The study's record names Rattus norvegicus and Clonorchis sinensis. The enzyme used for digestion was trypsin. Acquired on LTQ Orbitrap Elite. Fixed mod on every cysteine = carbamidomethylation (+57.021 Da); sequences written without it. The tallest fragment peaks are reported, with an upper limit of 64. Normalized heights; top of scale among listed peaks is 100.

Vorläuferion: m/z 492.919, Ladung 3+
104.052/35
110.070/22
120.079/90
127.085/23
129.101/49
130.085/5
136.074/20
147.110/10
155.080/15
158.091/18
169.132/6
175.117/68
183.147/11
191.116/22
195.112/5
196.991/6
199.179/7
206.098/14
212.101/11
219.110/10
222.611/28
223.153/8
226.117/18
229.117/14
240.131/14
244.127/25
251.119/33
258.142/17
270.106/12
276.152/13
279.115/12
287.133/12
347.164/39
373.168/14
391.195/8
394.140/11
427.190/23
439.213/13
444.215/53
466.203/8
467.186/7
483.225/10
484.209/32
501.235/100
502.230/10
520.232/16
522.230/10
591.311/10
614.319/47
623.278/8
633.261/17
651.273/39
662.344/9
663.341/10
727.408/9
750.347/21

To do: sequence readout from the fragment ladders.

At charge 3+, a precursor m/z of 492.919 gives a neutral mass of 1475.735 Da.

Here is the y series, read from the C-terminus and starting from water plus a proton (19.018):
y1 175.117: +156.099 = R
y3 347.164: +172.047 = possibly D + G (order not shown)
y4 444.215: +97.051 = P
y5 501.235: +57.020 = G
y6 614.319: +113.084 = L/I
y7 727.408: +113.089 = L/I
End of the y ladder to MH+: 749.33 = a gap, not read here

b series, N-terminal end first, starting from the mass of a proton (1.007):
b2 279.115: +278.108 = possibly D + Y, or F + M (order not shown)
b3 394.140: +115.025 = D
b4 522.230: +128.090 = K
b5 651.273: +129.043 = E
b6 750.347: +99.074 = V

What the steps support is [278.108]DKEVLLGP[172.047]R; they leave the rest open. Read L as L or I.

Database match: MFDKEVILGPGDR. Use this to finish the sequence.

- MF: calculated 278.109, observed 278.108
- GD: calculated 172.048, observed 172.047
Its calculated mass is 1475.744 Da, and the precursor gives 1475.735.

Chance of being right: 0.99
Peak annotations: {"501.235": "y5", "120.079": "imm F", "175.117": "y1", "444.215": "y4", "614.319": "y6", "651.273": "b5", "347.164": "y3", "104.052": "imm M", "251.119": "a2", "484.209": "y5-NH3", "222.611": "y4 2+", "244.127": "int(DK)", "427.190": "y4-NH3", "127.085": "int(GP-CO)", "750.347": "b6", "158.091": "y1-NH3", "633.261": "b5-H2O", "258.142": "int(KE)", "520.232": "int(FDKE)", "155.080": "int(GP)", "229.117": "int(EV)", "373.168": "int(DKE)", "240.131": "int(KE-H2O)", "270.106": "int(PGD)", "279.115": "b2", "394.140": "b3", "212.101": "int(GPG)", "483.225": "y5-H2O", "591.311": "y11-NH3 2+", "522.230": "b4", "727.408": "y7", "623.278": "a5", "391.195": "int(FDK)"}